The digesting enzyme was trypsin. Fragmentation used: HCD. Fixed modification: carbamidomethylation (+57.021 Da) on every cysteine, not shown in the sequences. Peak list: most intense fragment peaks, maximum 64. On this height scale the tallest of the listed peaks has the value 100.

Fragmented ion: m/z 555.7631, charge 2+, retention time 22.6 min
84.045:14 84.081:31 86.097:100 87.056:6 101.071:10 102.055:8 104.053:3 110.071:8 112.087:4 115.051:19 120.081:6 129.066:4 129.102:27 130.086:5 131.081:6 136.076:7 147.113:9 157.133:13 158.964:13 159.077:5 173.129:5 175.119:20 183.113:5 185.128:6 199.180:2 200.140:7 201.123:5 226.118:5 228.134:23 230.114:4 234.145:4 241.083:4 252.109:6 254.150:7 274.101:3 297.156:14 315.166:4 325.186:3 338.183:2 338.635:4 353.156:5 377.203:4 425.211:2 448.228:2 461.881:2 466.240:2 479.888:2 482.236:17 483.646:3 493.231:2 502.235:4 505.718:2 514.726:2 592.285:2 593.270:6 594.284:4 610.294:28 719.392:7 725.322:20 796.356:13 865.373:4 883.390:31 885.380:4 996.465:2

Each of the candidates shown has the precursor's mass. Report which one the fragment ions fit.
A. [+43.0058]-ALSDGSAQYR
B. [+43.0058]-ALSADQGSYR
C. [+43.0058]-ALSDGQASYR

B, that is, [+43.0058]-ALSADQGSYR.

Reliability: high
Fragment annotation: 84.045 [immonium Q-NH3], 86.097 [immonium L/I], 87.056 [a1], 101.071 [immonium Q], 112.087 [immonium R-NH3], 115.051 [b1], 131.081 [int SA-CO], 136.076 [immonium Y], 159.077 [int SA], 173.129 [int LS-CO], 175.119 [y1], 183.113 [int LS-H2O], 200.140 [a2], 201.123 [int LS], 228.134 [b2], 274.101 [int SAD], 297.156 [b3-H2O], 315.166 [b3], 338.183 [y2], 425.211 [y3], 482.236 [y4], 592.285 [y5-H2O], 593.270 [y5-NH3], 610.294 [y5], 725.322 [y6], 796.356 [y7], 865.373 [y8-H2O], 883.390 [y8]